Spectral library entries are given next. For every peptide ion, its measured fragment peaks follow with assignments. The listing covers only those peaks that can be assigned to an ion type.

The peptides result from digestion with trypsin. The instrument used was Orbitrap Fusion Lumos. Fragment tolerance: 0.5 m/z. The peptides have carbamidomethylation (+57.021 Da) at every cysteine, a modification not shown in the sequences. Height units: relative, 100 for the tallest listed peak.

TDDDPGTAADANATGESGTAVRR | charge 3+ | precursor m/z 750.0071
189.10 2 a2
217.08 4 b2
332.16 3 b3
447.15 6 b4
553.03 2 y11²⁺
601.57 18 y19³⁺ or y12-NH3²⁺
645.57 15 y13²⁺
703.13 8 y14²⁺
738.63 18 y15²⁺
744.33 2 parent-H2O³⁺
774.12 23 y16²⁺
824.70 11 y17²⁺
853.21 25 y18²⁺
892.75 11 y19-H2O²⁺ or y19-NH3²⁺
901.69 100 y19²⁺
1016.78 13 y21²⁺
1074.32 3 y22²⁺
Confidence in the match: firm